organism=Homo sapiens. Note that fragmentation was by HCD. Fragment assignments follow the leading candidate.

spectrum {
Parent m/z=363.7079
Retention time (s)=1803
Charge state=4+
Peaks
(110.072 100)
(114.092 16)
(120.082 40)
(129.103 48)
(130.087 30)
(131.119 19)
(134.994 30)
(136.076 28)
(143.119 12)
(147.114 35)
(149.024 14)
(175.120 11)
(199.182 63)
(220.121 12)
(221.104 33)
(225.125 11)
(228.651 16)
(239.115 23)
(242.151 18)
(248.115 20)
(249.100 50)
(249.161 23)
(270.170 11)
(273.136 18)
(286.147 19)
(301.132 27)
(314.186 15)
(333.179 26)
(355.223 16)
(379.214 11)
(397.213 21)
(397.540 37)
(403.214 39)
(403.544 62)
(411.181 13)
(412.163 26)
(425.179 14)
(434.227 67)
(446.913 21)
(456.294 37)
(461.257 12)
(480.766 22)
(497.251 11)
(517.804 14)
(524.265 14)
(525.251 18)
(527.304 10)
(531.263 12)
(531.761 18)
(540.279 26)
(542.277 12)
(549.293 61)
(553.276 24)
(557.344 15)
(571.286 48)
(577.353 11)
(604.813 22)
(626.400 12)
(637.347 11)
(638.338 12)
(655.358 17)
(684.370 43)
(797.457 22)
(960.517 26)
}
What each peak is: {"y1 +K": 147.114, "y3 +GE": 333.179, "y4 +T": 434.227, "y5 +H": 571.286, "y5++": 286.147, "y6 +I": 684.370, "y7 +I": 797.457, "y8 +Y": 960.517, "y8++": 480.766, "y9++ +H": 549.293, "y11+++ +IQ": 446.913, "b5": 655.358, "y1-H2O": 129.103, "y1-NH3": 130.087, "y5-H2O": 553.276, "y10-NH3++": 604.813, "b5-H2O": 637.347, "b5-NH3": 638.338, "a2": 199.182, "int. HT-H2O": 221.104, "int. HT": 239.115, "int. IQ": 242.151, "int. HY-CO": 273.136, "int. HY": 301.132, "int. HTGE": 425.179, "int. HYII": 527.304, "int. IQHY": 542.277, "imm H": 110.072, "imm Y": 136.076}
Proposed peptide: LIQHYIIHTGEK, confident, 98%
Formula: C67H106N18O18
Backbone bonds with an ion: 9 of 11